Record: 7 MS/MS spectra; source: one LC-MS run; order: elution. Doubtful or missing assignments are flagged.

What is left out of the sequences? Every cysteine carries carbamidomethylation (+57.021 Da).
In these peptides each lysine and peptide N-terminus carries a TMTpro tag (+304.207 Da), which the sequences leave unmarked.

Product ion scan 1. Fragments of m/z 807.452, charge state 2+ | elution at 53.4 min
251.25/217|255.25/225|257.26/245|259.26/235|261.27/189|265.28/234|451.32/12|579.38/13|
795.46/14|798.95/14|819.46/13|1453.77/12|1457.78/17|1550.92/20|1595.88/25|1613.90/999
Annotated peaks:
ion	m/z
y1	451.32
y2	579.38
y4	795.46
b5	819.46
parent-NH3²⁺	798.95
parent	1613.90
First choice: VESAQSEQK
Assignment confidence: 85%
Other candidates: something unlisted - 15%
Calculated mass: 1612.8917 Da
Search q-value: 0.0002

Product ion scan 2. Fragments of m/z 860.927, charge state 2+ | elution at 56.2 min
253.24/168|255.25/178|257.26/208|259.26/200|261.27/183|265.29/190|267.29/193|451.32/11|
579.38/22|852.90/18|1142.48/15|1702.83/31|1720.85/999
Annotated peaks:
ion	m/z
y1	451.32
y3	579.38
b7	1142.48
parent	1720.85
First choice: CSMNTEDGAK
Assignment confidence: 60%
Other candidates: something unlisted - 40%

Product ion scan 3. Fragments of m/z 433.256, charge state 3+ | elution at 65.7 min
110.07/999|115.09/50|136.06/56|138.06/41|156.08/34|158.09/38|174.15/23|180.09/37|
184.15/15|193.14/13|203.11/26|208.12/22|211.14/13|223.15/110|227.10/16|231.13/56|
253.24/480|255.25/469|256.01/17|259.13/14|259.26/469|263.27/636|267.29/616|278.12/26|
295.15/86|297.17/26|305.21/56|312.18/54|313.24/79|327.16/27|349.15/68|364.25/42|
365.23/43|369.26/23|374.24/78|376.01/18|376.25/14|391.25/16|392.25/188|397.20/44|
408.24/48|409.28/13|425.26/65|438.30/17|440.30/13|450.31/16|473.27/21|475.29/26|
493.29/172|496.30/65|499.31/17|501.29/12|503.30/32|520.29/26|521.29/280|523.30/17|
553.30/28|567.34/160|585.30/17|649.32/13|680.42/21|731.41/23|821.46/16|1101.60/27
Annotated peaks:
ion	m/z
y2	312.18
y3	425.26
y4	496.30
y5	567.34
y6	680.42
b1	392.25
b2	521.29
y1-NH3	158.09
y2-NH3	295.15
y3-NH3	408.24
a1	364.25
a2	493.29
imm. H	110.07
whole tag	305.21
First choice: SEPLAALHR
Assignment confidence: 99%
Calculated mass: 1296.7475 Da
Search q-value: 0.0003

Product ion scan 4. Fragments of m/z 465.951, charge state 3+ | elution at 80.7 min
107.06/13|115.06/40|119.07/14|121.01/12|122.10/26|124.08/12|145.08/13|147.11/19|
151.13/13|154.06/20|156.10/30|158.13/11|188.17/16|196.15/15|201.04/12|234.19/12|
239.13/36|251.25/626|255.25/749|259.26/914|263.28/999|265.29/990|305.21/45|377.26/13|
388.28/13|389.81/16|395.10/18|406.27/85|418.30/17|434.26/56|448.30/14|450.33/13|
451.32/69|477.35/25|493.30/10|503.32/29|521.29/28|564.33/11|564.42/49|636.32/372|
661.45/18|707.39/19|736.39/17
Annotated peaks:
ion	m/z
y1	451.32
y3	661.45
b1	434.26
b2	521.29
b3	636.32
a2	493.30
whole tag	305.21
First choice: ESDVPLK
Assignment confidence: 90%
Calculated mass: 1394.8266 Da
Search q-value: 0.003

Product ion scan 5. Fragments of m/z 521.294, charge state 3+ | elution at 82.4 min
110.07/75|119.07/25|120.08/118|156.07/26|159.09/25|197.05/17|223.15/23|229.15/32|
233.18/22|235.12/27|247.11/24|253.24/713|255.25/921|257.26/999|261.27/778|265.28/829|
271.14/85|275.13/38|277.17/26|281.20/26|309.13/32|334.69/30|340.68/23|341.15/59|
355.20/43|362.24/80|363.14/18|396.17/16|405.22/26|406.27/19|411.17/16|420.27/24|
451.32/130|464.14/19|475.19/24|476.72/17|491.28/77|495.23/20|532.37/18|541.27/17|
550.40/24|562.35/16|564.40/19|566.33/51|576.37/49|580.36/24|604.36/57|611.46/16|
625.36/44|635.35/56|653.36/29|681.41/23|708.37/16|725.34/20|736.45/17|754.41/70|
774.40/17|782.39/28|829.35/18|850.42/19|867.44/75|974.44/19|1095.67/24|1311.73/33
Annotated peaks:
ion	m/z
y1	451.32
y2	580.36
y3	681.41
b1	362.24
b3	566.33
b4	653.36
b5	782.39
y2-H2O	562.35
b4-H2O	635.35
a4	625.36
a5	754.41
imm. F	120.08
First choice: GFGSEVTEK
Assignment confidence: 90%
Calculated mass: 1560.8645 Da
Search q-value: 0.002

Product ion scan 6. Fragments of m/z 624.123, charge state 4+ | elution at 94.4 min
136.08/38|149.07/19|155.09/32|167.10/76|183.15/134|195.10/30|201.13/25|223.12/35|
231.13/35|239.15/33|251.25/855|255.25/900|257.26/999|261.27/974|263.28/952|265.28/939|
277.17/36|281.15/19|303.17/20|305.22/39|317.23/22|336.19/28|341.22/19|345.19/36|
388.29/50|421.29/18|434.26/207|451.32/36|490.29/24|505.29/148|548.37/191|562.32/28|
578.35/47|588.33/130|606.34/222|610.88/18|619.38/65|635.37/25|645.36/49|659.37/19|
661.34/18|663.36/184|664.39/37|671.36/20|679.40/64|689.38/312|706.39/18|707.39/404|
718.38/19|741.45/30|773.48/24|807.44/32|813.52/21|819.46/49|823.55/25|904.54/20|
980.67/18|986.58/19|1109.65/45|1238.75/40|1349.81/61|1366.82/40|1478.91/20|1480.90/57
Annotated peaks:
ion	m/z
y1	451.32
y2	548.37
y3	980.67
y5	1238.75
y6	1366.82
b1	434.26
b2	505.29
b3	606.34
b4	707.39
y5-H2O²⁺	610.88
y6-NH3	1349.81
y12-NH3²⁺	986.58
b3-H2O	588.33
b4-H2O	689.38
b8-H2O	1109.65
a3	578.35
a4	679.40
whole tag	305.22
First choice: EATTPPIIQEEKPK
Assignment confidence: 99%
Calculated mass: 2492.4672 Da
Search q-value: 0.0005

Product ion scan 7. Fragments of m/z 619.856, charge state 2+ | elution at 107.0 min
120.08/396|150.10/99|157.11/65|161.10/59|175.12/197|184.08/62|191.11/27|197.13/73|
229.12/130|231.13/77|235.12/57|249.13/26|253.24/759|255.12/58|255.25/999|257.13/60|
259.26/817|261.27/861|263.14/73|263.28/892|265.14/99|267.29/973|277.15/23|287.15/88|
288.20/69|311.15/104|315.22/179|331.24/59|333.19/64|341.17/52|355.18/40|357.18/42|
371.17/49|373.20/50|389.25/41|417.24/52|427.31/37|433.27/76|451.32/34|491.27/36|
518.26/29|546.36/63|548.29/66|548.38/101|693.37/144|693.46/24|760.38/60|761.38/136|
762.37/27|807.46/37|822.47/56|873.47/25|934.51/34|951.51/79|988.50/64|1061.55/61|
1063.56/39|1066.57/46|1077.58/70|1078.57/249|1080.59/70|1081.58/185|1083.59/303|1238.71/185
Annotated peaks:
ion	m/z
y1	175.12
y2	288.20
y3	417.24
y5	693.37
b1	433.27
b2	546.36
b4	822.47
b5	951.51
y1-H2O	157.11
y4-NH3²⁺	265.14
parent	1238.71
imm. F	120.08
First choice: QLFEELR
Assignment confidence: 90%
Calculated mass: 1237.6991 Da
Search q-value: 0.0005

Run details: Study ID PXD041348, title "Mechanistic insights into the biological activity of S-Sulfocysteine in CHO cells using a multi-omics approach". The material is from Cricetulus griseus. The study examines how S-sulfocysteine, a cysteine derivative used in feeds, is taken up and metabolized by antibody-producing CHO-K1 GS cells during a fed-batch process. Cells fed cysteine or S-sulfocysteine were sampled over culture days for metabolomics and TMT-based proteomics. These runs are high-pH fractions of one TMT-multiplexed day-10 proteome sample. Experimental condition: run type: fraction series; strain: CHO-K1 GS; material: cells; extract: tryptic peptides, high pH reversed-phase fraction; fraction: fraction 2. Protein cleavage by trypsin. MS instrument: timsTOF Pro.